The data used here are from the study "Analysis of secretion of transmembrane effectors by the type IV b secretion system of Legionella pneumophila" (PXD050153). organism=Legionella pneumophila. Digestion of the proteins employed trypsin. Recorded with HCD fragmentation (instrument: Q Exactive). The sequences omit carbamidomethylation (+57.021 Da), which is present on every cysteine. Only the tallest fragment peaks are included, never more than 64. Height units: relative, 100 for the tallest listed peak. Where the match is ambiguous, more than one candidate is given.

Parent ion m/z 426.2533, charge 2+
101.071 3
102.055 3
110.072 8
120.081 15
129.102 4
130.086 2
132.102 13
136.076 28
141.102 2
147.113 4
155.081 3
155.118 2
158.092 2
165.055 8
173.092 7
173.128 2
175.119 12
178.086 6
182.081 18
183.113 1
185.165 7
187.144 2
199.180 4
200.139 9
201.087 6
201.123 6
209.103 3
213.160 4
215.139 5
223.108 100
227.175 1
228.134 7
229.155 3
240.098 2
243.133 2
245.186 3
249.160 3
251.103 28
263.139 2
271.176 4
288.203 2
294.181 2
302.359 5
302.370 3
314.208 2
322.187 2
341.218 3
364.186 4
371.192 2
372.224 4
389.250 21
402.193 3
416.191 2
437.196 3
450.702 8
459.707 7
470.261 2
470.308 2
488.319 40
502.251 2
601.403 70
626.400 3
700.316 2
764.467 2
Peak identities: 223.108 is a2 | 601.403 is y5 | 488.319 is y4 | 136.076 is Imm-Y | 251.103 is b2 | 389.250 is y3 | 175.119 is y1 | 185.165 is LV-28 internal | 201.123 is VT internal | 215.139 is TL internal | 372.224 is y3-17 | 364.186 is b3 | 213.160 is LV internal | 271.176 is y2-17 | 288.203 is y2 | 187.144 is TL-28 internal | 314.208 is LVT internal | 158.092 is y1-17 | 173.128 is VT-28 internal | 764.467 is y6 | 470.308 is y4-18 | 183.113 is VT-18 internal
Match: SYLVTLR
Certainty: almost certain, 99%
Mods: none
Elemental formula: C39H66N10O11
Theoretical neutral mass: 850.4913 Da
Precursor mass error: +0.9 ppm
Cleavages seen: 6 of 6
Observed mass: 850.492 Da
Peptide ends: one end was not made by the enzyme
Order not shown by the fragments: none